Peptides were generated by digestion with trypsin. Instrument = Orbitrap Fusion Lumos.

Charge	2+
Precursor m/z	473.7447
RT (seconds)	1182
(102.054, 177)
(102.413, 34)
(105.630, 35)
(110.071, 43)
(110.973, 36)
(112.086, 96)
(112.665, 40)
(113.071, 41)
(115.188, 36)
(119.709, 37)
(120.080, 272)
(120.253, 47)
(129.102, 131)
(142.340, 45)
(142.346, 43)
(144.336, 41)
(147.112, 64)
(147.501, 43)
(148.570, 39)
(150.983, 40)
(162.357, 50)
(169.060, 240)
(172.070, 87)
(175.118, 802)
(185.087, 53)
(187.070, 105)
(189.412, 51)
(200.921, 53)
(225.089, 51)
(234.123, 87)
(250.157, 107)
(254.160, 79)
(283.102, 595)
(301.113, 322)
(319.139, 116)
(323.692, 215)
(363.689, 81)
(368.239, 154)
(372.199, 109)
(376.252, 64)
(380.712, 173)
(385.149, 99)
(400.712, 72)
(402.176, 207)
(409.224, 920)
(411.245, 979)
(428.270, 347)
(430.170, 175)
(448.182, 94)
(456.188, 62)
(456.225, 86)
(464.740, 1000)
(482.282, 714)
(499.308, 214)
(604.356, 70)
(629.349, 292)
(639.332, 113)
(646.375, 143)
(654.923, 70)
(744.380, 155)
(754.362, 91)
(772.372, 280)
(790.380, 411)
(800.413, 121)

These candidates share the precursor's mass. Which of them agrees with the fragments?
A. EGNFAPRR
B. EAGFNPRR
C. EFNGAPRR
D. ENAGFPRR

Choose A, EGNFAPRR. Matched ions (b and y): 12 for A, 4 for B, 7 for C and 4 for D.

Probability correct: 99%
Explained peaks:
mz,ion
102.054,a1
112.086,immonium R-17
120.080,immonium F
169.060,b2-18
172.070,internal GN
175.118,y1
187.070,b2
250.157,y4^2+
254.160,internal PR
283.102,b3-18
301.113,b3
319.139,internal GNF
323.692,y5^2+
372.199,y6-17^2+
380.712,y6^2+
400.712,y7-17^2+
409.224,y7^2+
411.245,y3-17
428.270,y3
430.170,b4-18
448.182,b4
464.740,precursor-18^2+
482.282,y4-17
499.308,y4
629.349,y5-17
646.375,y5
744.380,a7
754.362,b7-18
772.372,b7
800.413,y7-17